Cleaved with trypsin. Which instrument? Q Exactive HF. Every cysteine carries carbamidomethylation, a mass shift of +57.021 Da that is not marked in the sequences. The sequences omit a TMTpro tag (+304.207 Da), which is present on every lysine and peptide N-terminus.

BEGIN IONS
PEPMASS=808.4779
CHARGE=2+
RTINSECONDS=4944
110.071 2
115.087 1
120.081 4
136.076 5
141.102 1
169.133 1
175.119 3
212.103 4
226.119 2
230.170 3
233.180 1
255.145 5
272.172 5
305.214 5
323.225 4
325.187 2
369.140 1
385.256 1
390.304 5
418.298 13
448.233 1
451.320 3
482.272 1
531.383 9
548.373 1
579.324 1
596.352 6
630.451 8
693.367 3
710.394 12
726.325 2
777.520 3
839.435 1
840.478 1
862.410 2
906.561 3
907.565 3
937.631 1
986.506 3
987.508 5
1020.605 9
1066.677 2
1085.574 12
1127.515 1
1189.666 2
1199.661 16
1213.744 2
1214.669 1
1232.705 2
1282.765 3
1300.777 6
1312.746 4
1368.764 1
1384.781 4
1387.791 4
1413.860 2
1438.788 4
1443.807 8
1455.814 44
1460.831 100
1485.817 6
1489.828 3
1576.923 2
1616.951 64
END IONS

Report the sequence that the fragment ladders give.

The uncharged mass of the precursor at m/z 808.4779 (2+) is 1614.941 Da.

y ladder from the C-terminus, baseline water + proton = 19.018:
y1 175.119: +156.101 = R
y2 272.172: +97.053 = P
y3 385.256: +113.084 = L/I
y5 596.352: +211.096 = possibly N + P
y6 710.394: +114.042 = N
y7 839.435: +129.041 = E
y8 986.506: +147.071 = F
y9 1085.574: +99.068 = V
Difference between MH+ and the last y ion: 530.37 = a gap consistent with L/I + L/I, after taking off the terminal +304.21

b ions in order from the N-terminus, measured from a proton (1.007):
b1 418.298: +417.291 = L/I with the terminal +304.21
b2 531.383: +113.085 = L/I
b3 630.451: +99.068 = V
b4 777.520: +147.069 = F
b5 906.561: +129.041 = E
b6 1020.605: +114.044 = N

That gives LLVFEN<211.096>LPR; these steps do not settle the rest. L is written for L/I.

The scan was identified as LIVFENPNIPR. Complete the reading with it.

- PN: calculated 211.096, observed 211.096
Whole peptide: calculated 1614.942 Da, measured 1614.941.

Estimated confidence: very high
Identified fragments:
| m/z | ion |
|---|---|
| 175.119 | y1 |
| 272.172 | y2 |
| 385.256 | y3 |
| 596.352 | y5 |
| 710.394 | y6 |
| 839.435 | y7 |
| 986.506 | y8 |
| 1085.574 | y9 |
| 418.298 | b1 |
| 531.383 | b2 |
| 630.451 | b3 |
| 777.520 | b4 |
| 906.561 | b5 |
| 1020.605 | b6 |
| 255.145 | y2-17 |
| 482.272 | y4-17 |
| 579.324 | y5-17 |
| 693.367 | y6-17 |
| 1214.669 | b8-17 |
| 390.304 | a1 |
| 325.187 | internal-PNI |
| 120.081 | imm(F) |
| 305.214 | intact tag |
| 907.565 | b5 M+1 |